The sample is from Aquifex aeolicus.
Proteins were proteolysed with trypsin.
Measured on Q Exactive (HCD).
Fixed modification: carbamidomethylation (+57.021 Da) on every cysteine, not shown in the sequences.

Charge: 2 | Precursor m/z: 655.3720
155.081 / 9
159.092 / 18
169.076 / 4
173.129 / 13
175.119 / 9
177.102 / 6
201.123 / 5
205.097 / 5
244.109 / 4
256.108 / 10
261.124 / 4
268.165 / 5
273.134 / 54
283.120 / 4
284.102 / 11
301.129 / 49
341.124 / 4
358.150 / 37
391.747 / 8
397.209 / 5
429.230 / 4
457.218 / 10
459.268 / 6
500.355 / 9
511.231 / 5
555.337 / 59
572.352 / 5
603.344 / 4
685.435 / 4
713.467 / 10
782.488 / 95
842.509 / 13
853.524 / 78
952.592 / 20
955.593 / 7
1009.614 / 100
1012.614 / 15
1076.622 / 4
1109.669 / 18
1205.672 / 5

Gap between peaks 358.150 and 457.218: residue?
The separation is 99.068, consistent with valine (V) at residue mass 99.068.

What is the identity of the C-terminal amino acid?
That is arginine (R).

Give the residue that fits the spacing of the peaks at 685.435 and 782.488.
The observed gap, 97.053, agrees with the residue mass of proline (P), 97.053.

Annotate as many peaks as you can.
mz,ion
159.092,imm W
175.119,y1
244.109,internal-WG
268.165,internal-VAP
273.134,a2
283.120,b2-H2O
284.102,b2-NH3
301.129,b2
341.124,b3-NH3
358.150,b3
391.747,y7(2+)
457.218,b4
459.268,y4
511.231,b5-NH3
572.352,y5
685.435,y6
782.488,y7
853.524,y8
952.592,y9
1009.614,y10

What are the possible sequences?
NWGVAPLINIGR
Est. probability: 99%

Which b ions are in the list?
b2, b3 and b4.

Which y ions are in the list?
y1, y4, y5, y6, y7, y8, y9 and y10.

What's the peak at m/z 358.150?
The peak at m/z 358.150 comes from b3, that is, the first 3 residues (NWG), charge 1+.

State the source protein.
Dihydroorotate dehydrogenase electron transfer subunit iron-sulphur cluster binding domain-containing protein (aq_2098, O67867), residues 103 to 114.